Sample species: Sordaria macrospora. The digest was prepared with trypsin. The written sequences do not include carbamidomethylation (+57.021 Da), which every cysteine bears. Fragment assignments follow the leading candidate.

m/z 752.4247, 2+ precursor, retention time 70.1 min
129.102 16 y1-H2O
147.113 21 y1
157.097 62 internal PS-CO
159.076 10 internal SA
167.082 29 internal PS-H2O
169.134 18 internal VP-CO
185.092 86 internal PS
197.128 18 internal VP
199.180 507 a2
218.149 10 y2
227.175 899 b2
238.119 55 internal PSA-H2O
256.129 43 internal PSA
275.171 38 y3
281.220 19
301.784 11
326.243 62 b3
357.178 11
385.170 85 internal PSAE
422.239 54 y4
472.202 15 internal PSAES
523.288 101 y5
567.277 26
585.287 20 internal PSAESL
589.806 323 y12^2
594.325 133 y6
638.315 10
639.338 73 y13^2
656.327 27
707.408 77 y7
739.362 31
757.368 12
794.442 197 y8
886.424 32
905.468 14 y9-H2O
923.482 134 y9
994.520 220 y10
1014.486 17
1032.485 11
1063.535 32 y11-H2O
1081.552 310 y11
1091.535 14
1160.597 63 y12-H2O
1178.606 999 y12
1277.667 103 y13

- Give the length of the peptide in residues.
  The peptide is 15 residues long.

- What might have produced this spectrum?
  #1 LIVPSAESLATFGAK, 0.99

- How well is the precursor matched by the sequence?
  +0.3 ppm, based on a calculated m/z of 752.4245.

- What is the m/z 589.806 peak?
  The peak at m/z 589.806 is y12^2: the last 12 residues (PSAESLATFGAK), charge 2+.

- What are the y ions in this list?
  y1, y2, y3, y4, y5, y6, y7, y8, y9, y10, y11, y12 and y13.